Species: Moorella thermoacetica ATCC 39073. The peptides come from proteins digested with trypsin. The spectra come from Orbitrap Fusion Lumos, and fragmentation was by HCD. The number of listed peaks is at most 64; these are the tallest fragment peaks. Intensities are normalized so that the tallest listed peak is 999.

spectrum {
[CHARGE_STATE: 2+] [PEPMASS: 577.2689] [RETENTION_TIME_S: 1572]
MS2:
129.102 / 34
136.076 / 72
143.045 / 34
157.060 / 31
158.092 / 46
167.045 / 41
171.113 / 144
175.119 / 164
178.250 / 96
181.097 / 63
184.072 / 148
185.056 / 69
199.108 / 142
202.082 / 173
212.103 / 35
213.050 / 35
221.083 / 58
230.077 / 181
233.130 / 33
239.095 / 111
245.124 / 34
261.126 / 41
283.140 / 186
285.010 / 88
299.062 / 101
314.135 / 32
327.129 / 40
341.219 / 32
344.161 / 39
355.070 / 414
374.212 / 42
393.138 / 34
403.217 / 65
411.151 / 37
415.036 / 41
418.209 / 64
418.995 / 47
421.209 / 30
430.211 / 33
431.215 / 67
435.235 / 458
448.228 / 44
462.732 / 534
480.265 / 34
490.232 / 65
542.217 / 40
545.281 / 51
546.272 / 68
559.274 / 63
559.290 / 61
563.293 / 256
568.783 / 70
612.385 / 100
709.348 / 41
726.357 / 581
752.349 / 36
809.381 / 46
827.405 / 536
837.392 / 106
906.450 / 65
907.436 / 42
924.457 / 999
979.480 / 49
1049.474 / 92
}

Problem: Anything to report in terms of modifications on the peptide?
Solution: No, there is none to report.

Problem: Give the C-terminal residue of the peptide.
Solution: It is arginine (R).

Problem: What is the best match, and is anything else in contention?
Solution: NDPTYQPYR, probability 0.99

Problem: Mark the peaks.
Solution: [(136.08, "Y immonium"), (158.09, "y1-NH3"), (171.11, "internal PT-CO"), (175.12, "y1"), (181.10, "internal PT-H2O"), (199.11, "internal PT"), (202.08, "a2"), (213.05, "b2-NH3"), (230.08, "b2"), (314.14, "internal DPT"), (327.13, "b3"), (411.15, "b4-NH3"), (418.21, "y3-NH3"), (435.24, "y3"), (462.73, "y7^2"), (490.23, "internal PTYQ"), (545.28, "y4-H2O"), (546.27, "y4-NH3"), (563.29, "y4"), (726.36, "y5"), (827.41, "y6"), (906.45, "y7-H2O"), (907.44, "y7-NH3"), (924.46, "y7")]

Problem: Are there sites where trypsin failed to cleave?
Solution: Zero.